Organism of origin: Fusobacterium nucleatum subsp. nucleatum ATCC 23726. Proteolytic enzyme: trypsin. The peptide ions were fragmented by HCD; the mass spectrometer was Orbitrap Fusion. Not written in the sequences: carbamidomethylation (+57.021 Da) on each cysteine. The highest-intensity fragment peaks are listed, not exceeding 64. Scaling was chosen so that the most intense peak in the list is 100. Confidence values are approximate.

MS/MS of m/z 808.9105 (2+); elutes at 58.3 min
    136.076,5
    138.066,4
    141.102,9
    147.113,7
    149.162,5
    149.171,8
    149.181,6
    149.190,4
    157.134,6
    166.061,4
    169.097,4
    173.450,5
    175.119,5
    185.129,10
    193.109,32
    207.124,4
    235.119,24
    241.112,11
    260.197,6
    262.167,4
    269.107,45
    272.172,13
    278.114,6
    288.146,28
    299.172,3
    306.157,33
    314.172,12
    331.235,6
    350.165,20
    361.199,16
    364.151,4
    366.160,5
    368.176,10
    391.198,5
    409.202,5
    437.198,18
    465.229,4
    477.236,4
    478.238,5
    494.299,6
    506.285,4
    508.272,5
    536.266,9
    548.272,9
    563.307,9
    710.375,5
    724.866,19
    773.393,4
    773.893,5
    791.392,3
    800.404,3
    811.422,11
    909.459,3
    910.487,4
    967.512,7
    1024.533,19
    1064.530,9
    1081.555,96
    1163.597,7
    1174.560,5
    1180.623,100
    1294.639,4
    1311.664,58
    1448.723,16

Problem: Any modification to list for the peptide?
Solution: No, none to report.

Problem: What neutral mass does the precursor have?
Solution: Evaluating 2 × (m/z − 1.00728) gives 1615.806 Da.

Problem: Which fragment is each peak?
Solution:
141.102 → a2
169.097 → b2
175.119 → y1
207.124 → int. PH-CO
235.119 → int. PH
241.112 → int. HM-CO
269.107 → int. HM
272.172 → y2
288.146 → b3-H2O
306.157 → b3
366.160 → int. PHM
368.176 → int. HMV
409.202 → a4
437.198 → b4
465.229 → int. PHMV
506.285 → y4
508.272 → a5
536.266 → b5
563.307 → y5
710.375 → y6
724.866 → y14^2
773.393 → y15^2
773.893 → y15^2 M+1
800.404 → prec-NH3^2
811.422 → y7
910.487 → y8
967.512 → y9
1024.533 → y10
1064.530 → y11-NH3
1081.555 → y11
1163.597 → y12-NH3
1180.623 → y12
1294.639 → y13-NH3
1311.664 → y13
1448.723 → y14

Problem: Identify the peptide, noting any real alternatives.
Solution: APHMVGGGVTFGPHPR (99%)

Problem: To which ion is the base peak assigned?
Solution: m/z: 1180.623 | Ion: y12 | Description: the last 12 residues (VGGGVTFGPHPR), charge 1+

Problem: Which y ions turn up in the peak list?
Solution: y1, y2, y4, y5, y6, y7, y8, y9, y10, y11, y12, y13, y14 and y15.

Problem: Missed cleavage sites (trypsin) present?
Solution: It has none.

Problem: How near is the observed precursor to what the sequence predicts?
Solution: Against the calculated m/z of 808.9094, the error is +1.4 ppm.